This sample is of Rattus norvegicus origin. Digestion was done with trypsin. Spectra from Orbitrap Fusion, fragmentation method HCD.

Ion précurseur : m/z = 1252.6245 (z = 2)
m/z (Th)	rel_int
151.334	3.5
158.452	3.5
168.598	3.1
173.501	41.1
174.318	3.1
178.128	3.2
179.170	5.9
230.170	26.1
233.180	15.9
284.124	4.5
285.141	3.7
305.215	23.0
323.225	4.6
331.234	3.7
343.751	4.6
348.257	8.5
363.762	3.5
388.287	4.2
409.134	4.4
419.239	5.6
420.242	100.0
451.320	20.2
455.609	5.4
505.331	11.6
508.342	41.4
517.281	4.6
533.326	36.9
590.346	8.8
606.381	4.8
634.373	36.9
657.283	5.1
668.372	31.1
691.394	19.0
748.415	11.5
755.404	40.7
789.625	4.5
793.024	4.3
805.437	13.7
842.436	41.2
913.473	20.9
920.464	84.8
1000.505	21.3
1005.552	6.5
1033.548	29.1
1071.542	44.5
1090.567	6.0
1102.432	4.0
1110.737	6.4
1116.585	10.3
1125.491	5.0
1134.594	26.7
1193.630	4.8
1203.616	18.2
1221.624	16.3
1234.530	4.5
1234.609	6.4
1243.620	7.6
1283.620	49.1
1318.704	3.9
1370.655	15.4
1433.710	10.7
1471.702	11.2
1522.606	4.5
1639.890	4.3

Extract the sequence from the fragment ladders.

With a charge of 2+, the precursor at m/z 1252.6245 amounts to 2503.234 Da as a neutral molecule.

Starting from water plus a proton (19.018), the y series reads from the C-terminus:
y1 451.320: +432.302 = K(+304.21)
y2 508.342: +57.022 = G
y3 668.372: +160.030 = C(+57.02)
y4 755.404: +87.032 = S
y5 842.436: +87.032 = S
y6 913.473: +71.037 = A
y7 1000.505: +87.032 = S
y8 1071.542: +71.037 = A
y10 1283.620: +212.078 = a gap that could be D + P
y11 1370.655: +87.035 = S
y12 1471.702: +101.047 = T
From the final y ion to the full peptide (MH+): 1032.54 = an unassigned stretch

b ions in order from the N-terminus, measured from a proton (1.007):
b1 420.242: +419.235 = D with the terminal +304.21
b2 533.326: +113.084 = L/I
b3 634.373: +101.047 = T
b4 691.394: +57.021 = G
b5 748.415: +57.021 = G
b6 805.437: +57.022 = G
b7 920.464: +115.027 = D
b8 1033.548: +113.084 = L/I
b9 1134.594: +101.046 = T
b10 1221.624: +87.030 = S
b12 1433.710: +212.086 = a gap that could be D + P

That gives [TMTpro]-DLTGGGDLTS[gap 212.086]ASASSC[Carbamidomethyl]GK[TMTpro]; these steps do not settle the rest. Each L may be isoleucine.

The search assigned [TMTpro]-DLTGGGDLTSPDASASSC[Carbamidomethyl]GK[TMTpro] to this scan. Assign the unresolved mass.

- PD: calculated 212.080, observed 212.086
Whole peptide: calculated 2503.236 Da, measured 2503.234.

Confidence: 0.99
Explained peaks: 451.320 = y1, 508.342 = y2, 668.372 = y3, 755.404 = y4, 842.436 = y5, 913.473 = y6, 1000.505 = y7, 1071.542 = y8, 1283.620 = y10, 1370.655 = y11, 1471.702 = y12, 420.242 = b1, 533.326 = b2, 634.373 = b3, 691.394 = b4, 748.415 = b5, 805.437 = b6, 920.464 = b7, 1033.548 = b8, 1134.594 = b9, 1221.624 = b10, 1433.710 = b12, 1116.585 = b9-H2O, 1203.616 = b10-H2O, 505.331 = a2, 606.381 = a3, 1005.552 = a8, 1193.630 = a10, 1243.620 = precursor-H2O++, 284.124 = int(PDA), 305.215 = whole tag